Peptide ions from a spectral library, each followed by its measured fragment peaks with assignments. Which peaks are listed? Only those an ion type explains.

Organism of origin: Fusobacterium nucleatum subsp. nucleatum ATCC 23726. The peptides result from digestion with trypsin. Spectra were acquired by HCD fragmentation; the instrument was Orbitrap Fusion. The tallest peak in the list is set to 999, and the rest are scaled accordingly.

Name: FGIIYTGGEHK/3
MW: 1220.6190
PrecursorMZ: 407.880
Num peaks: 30
120.081 999 imm F
129.102 178 y1-H2O
130.086 161 y1-NH3
136.076 460 imm Y
143.118 175 int. GI-CO
147.113 296 y1
171.113 59 int. GI
177.103 42 a2
199.181 93 int. II-CO
205.098 96 b2
216.098 53 int. TGG
227.176 26 int. II
249.099 39 int. EH-H2O
249.160 67 int. IY-CO
266.162 133 y2-H2O
267.110 46 int. EH
277.156 31 int. IY
284.173 184 y2
284.198 29 int. GII
318.182 127 b3
324.131 24 int. GEH
381.153 62 int. GGEH
470.237 30 y4
509.248 25 y5-H2O
527.259 156 y5
610.296 42 y6-H2O
628.307 137 y6
773.360 49 y7-H2O
791.370 77 y7
904.453 17 y8
Certainty: 99%

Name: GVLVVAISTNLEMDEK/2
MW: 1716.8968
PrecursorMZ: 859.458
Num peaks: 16
147.113 294 y1
157.097 203 b2
258.145 135 y2-H2O
270.182 999 b3
276.156 187 y2
341.255 204 a4
369.250 279 b4
391.183 138 y3
522.224 379 y4
651.267 214 y5
764.351 141 y6
979.443 132 y8
1066.474 350 y9
1179.557 255 y10
1250.597 295 y11
1349.667 200 y12
Certainty: 99%

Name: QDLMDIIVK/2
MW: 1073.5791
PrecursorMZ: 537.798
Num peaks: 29
104.053 237 imm M
129.102 714 y1-H2O
130.086 553 y1-NH3
147.113 999 y1
216.098 100 a2
226.083 239 b2-H2O
227.067 192 b2-NH3
228.171 100 y2-H2O
244.093 210 b2
246.182 802 y2
339.167 167 b3-H2O
340.151 264 b3-NH3
342.203 342 int. DII
357.178 127 b3
359.266 333 y3
360.160 726 int. DLM
470.207 101 b4-H2O
471.192 103 b4-NH3
472.350 291 y4
473.244 271 int. LMDI
475.187 150 int. DLMD
528.793 197 precursor-H2O²⁺
585.235 923 b5-H2O
586.224 254 b5-NH3
587.378 567 y5
698.319 643 b6-H2O
718.417 521 y6
811.404 230 b7-H2O
831.499 172 y7
Certainty: 99%

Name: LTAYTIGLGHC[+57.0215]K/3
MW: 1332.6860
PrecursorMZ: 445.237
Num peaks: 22
129.102 169 y1-H2O
130.086 81 y1-NH3
136.076 433 imm Y
147.113 101 y1
187.144 999 a2
197.129 155 b2-H2O
215.139 193 b2
268.166 50 b3-H2O
272.161 24 int. TIG
289.133 23 y2-H2O
290.118 21 y2-NH3
307.144 178 y2
318.146 68 int. TAY-H2O
336.156 49 int. TAY
355.119 47 int. GHC[+57.0215]
365.194 75 int. GLGH
501.225 129 y4
614.310 51 y5
671.331 334 y6
784.415 124 y7
885.461 96 y8
1048.526 24 y9
Certainty: 99%

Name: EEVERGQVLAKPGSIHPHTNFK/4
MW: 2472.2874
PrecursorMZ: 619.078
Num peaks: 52
200.140 291 int. AK
224.103 89 int. PGS-H2O
231.098 218 a2
235.119 288 int. HP
241.082 115 b2-H2O
242.114 161 int. PGS
259.093 101 b2
276.171 80 y2-H2O
294.182 170 y2
323.670 128 y5²⁺
338.183 63 int. SIH
340.151 88 b3-H2O
355.198 119 int. PGSI
363.190 103 y6-H2O²⁺
372.196 403 y6²⁺
391.199 103 y3-NH3
408.225 134 y3
412.216 66 y11³⁺
471.233 130 int. ERGQ
492.257 450 int. PGSIH
509.273 375 y4
569.291 133 y10²⁺
597.280 123 int. PHTNF
608.815 146 y11-H2O²⁺
614.827 66 precursor-NH3⁴⁺
628.322 71 y5-H2O
646.333 306 y5
681.869 90 y12²⁺
717.387 85 y13²⁺
725.375 124 y6-H2O
726.365 176 y6-NH3
743.385 999 y6
800.392 95 a7
810.376 288 b7-H2O
828.386 366 b7
856.961 90 b16-H2O²⁺
862.437 61 y7-H2O
865.963 129 b16²⁺
880.445 154 y7
899.461 238 a8
909.445 236 b8-H2O
927.455 414 b8
1012.542 99 a9
1022.527 120 b9-H2O
1040.541 246 b9
1083.582 203 a10
1093.564 237 b10-H2O
1111.578 433 b10
1137.580 79 y10
1221.663 67 b11-H2O
1234.635 285 y11
1239.669 131 b11
Certainty: 99%

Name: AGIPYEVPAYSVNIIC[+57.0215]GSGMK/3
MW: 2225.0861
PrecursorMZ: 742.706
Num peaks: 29
242.150 79 b3
261.124 385 y2-NH3
278.152 70 y2
301.151 94 int. SVN
305.093 51 int. C[+57.0215]GS
332.161 177 int. PAY
335.176 105 y3
390.167 802 int. PYE
392.183 52 int. YEV
419.193 102 int. PAYS
422.207 142 y4
479.229 379 y5
489.235 534 int. PYEV
621.253 54 y6-H2O
622.233 56 y6-NH3
631.308 52 b6
632.306 175 int. PAYSVN
639.260 784 y6
657.326 232 int. PYEVPA
702.384 96 a7
730.379 141 b7
752.344 999 y7
865.428 271 y8
898.465 63 b9
962.441 74 y9-NH3
979.472 495 y9
1078.543 82 y10
1165.565 91 y11
1496.723 94 y14
Certainty: 99%